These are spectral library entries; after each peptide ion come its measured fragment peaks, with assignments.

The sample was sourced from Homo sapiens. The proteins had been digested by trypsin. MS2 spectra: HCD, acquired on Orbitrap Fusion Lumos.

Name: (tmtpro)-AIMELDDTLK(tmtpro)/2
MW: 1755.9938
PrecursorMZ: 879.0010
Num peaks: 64
115.614 28
136.076 24
175.119 57
178.400 20
178.404 256
178.411 526
199.789 20
230.170 107
233.180 38
305.214 73 cleaved tag
348.256 65 a(1)
376.252 292 b(1)
388.288 25
418.299 20
437.239 16
451.320 185 y(1)
461.340 22 a(2)
488.332 18
489.336 202 b(2)
548.373 117
564.405 66 y(2)
572.374 22
602.420 50
604.305 39
620.376 65 b(3)
643.411 19
665.452 115 y(3)
717.447 355
721.423 21 a(4)
749.420 127 b(4)
780.479 75 y(4)
861.027 122
862.503 49 b(5)
866.426 68
869.997 46 p-H2O++
895.505 50 y(5)
929.590 21
943.486 20
977.530 100 b(6)
1008.589 61 y(6)
1022.524 39
1023.513 42
1040.536 999
1092.557 149 b(7)
1137.631 36 y(7)
1175.597 27 b(8)-H2O
1193.603 79 b(8)
1209.630 21
1268.671 114 y(8)
1288.675 26 b(9)-H2O
1306.691 53 b(9)
1381.750 90 y(9)
1452.794 41
1527.832 39
1565.928 16
1578.844 28
1582.860 25
1584.859 32
1594.873 43
1595.864 166
1596.859 215
1599.871 134
1600.873 161
1601.876 225
Certainty: firm

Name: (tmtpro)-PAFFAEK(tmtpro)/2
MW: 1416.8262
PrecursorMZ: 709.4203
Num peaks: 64
110.071 141
120.081 34 immonium F
140.300 26
178.404 137
178.410 394
179.169 30
230.170 317
232.177 67
233.180 128
305.214 388 cleaved tag
323.225 39
374.272 38 a(1)
388.288 62
445.310 126 a(2)
451.320 523 y(1)
452.236 32
452.737 52
473.305 412 b(2)
550.389 33
562.352 40 y(2)-H2O
564.404 27
580.363 269 y(2)
592.378 191 a(3)
620.373 519 b(3)
637.421 36
638.346 58
651.400 426 y(3)
700.415 39 p-H2O++
705.905 52
739.447 112 a(4)
766.405 141
767.441 366 b(4)
798.468 473 y(4)
818.461 55
838.478 317 b(5)
881.538 32
882.544 33
903.466 28
939.525 52 a(6)
945.536 304 y(5)
958.508 31
959.507 38
967.520 368 b(6)
985.531 75
1016.573 102 y(6)
1025.520 25
1033.551 33
1097.557 31
1107.594 32
1113.625 283
1123.651 39
1170.649 30
1185.660 87
1188.669 173
1239.678 54
1243.694 34
1244.697 45
1245.697 57
1255.706 128
1256.698 644
1257.696 898
1260.707 479
1261.710 655
1262.714 999
Certainty: firm

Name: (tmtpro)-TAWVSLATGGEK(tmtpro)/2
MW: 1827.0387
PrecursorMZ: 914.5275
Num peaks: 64
178.407 999
178.413 82
230.170 220
232.176 68
233.180 95
305.214 184 cleaved tag
362.235 35
378.267 56 a(1)
388.252 31
388.288 54
406.262 418 b(1)
449.304 49 a(2)
451.320 400 y(1)
459.289 69 b(2)-H2O
477.299 485 b(2)
580.363 103 y(2)
633.389 33
635.385 206 a(3)
637.385 198 y(3)
663.379 667 b(3)
694.406 440 y(4)
734.453 108 a(4)
762.447 661 b(4)
795.454 560 y(5)
831.468 136 b(5)-H2O
848.480 46 y(6)-H2O
849.480 426 b(5)
866.491 597 y(6)
892.514 51
905.522 162 p-H2O++
934.568 86 a(6)
944.553 252 b(6)-H2O
962.564 314 b(6)
979.575 243 y(7)
1033.600 409 b(7)
1048.596 56 y(8)-H2O
1066.607 816 y(8)
1090.622 40
1116.637 41 b(8)-H2O
1134.649 210 b(8)
1147.663 47 y(9)-H2O
1165.675 355 y(9)
1173.661 36 b(9)-H2O
1191.672 60 b(9)
1248.691 65 b(10)
1349.743 34 a(11)
1351.755 290 y(10)
1377.732 162 b(11)
1395.747 42
1422.792 224 y(11)
1523.840 108
1595.872 46
1598.884 117
1649.894 79
1652.913 38
1653.912 47
1654.917 67
1665.917 134
1666.913 434
1667.911 558
1670.921 324
1671.923 431
1672.927 592
1821.468 46
Certainty: firm